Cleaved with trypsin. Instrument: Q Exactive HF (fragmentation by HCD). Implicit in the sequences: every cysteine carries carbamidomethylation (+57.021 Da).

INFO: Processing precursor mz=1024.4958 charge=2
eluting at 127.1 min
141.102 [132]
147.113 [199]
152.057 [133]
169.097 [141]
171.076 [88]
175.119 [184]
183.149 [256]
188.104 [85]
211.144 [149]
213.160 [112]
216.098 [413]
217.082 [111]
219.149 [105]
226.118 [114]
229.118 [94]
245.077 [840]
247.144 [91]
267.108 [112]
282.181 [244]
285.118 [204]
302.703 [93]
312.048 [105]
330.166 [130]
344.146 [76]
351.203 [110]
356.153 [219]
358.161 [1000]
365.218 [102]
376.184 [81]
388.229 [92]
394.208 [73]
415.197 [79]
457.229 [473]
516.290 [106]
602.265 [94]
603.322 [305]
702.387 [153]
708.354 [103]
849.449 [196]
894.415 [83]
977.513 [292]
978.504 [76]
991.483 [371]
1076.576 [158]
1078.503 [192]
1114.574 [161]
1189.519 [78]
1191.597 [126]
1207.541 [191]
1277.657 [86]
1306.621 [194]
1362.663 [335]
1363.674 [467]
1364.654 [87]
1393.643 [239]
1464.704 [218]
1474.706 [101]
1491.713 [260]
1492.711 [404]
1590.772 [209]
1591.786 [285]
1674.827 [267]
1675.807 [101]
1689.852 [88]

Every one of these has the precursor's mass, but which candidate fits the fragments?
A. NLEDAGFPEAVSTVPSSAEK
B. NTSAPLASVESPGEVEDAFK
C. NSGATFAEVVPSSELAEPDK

Select B (NTSAPLASVESPGEVEDAFK). b and y ions matched: 1 for A, 12 for B and 1 for C.

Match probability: 0.99
Peak annotations:
y1: 147.11
a2: 188.10
b2: 216.10
int. APL: 282.18
b3-H2O: 285.12
int. VED: 344.15
b4-H2O: 356.15
int. EVE: 358.16
y3: 365.22
y6: 708.35
y8: 894.42
y9: 991.48
y10: 1078.50
y11-H2O: 1189.52
y11: 1207.54
y12: 1306.62
y13: 1393.64
y14: 1464.70
y16: 1674.83